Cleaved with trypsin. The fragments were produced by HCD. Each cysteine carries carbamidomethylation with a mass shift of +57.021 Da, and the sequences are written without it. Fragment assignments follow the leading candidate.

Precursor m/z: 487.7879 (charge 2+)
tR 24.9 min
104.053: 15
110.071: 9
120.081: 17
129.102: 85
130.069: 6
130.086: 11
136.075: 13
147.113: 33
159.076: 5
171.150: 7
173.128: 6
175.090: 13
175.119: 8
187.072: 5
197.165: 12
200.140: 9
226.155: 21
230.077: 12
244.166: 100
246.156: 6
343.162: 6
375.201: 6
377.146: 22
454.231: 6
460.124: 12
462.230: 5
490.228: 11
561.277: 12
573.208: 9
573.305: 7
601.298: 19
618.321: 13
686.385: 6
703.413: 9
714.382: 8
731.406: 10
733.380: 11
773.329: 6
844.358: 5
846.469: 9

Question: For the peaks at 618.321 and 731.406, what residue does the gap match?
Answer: The spacing comes out at 113.085. That corresponds to leucine or isoleucine (L/I), residue mass 113.084.

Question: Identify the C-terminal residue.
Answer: It is lysine (K).

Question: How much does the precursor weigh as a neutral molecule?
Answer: Multiplying (m/z − 1.00728) by 2 gives a neutral mass of 973.561 Da.

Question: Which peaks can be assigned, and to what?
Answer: y(1) 147.113, y(2) 244.166, y(6) 733.380, y(7) 846.469, b(5) 618.321, b(6) 731.406, y(1)-H2O 129.102, y(1)-NH3 130.086, y(2)-H2O 226.155, b(4)-NH3 454.231, b(5)-NH3 601.298, b(6)-NH3 714.382, a(6) 703.413, internal DN 230.077, internal IDN 343.162, internal NFI 375.201, internal DNF 377.146, internal IDNF 490.228, imm(F) 120.081

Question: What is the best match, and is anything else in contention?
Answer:
  KIDNFIPK: secure, 99%

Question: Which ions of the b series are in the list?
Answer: b5 and b6.

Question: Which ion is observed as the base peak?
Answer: The peak at m/z 244.166 is y(2): the last 2 residues (PK), charge 1+.

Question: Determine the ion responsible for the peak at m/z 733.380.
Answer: Assignment for m/z 733.380: y(6), i.e. the last 6 residues (DNFIPK), charge 1+.